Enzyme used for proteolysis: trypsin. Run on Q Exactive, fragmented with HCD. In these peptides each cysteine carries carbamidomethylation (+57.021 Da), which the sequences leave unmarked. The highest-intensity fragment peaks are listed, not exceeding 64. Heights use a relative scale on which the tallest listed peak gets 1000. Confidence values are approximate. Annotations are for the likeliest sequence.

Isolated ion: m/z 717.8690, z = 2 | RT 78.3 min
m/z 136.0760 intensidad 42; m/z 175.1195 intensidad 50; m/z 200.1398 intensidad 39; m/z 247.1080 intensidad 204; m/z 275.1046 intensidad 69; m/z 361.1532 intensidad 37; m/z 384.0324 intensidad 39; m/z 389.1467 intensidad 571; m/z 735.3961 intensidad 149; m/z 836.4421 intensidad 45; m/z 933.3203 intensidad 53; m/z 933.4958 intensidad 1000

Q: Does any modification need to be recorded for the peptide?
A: Yes. To report: cyclisation to pyroglutamate on the N-terminus.

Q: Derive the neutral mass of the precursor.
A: Multiplying (m/z − 1.00728) by 2 gives a neutral mass of 1433.723 Da.

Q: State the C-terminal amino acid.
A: Arginine (R).

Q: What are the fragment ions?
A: y1 = 175.1195, y5 = 735.3961, y6 = 836.4421, y7 = 933.4958, b2 = 275.1046, b3 = 389.1467, a2 = 247.1080, a3 = 361.1532, imm. Y = 136.0760

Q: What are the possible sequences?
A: (-17.03)-QYNIPTWFLNR
Reliability: 0.99

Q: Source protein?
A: Small ribosomal subunit protein uS13 (rps18, Q869U7), residues 78 to 88.

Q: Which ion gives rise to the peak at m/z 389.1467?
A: Ion b3 is the peak at m/z 389.1467: the first 3 residues (QYN), charge 1+.

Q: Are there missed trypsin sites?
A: There are none.

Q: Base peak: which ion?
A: The signal at m/z 933.4958 corresponds to y7, namely the last 7 residues (PTWFLNR), charge 1+.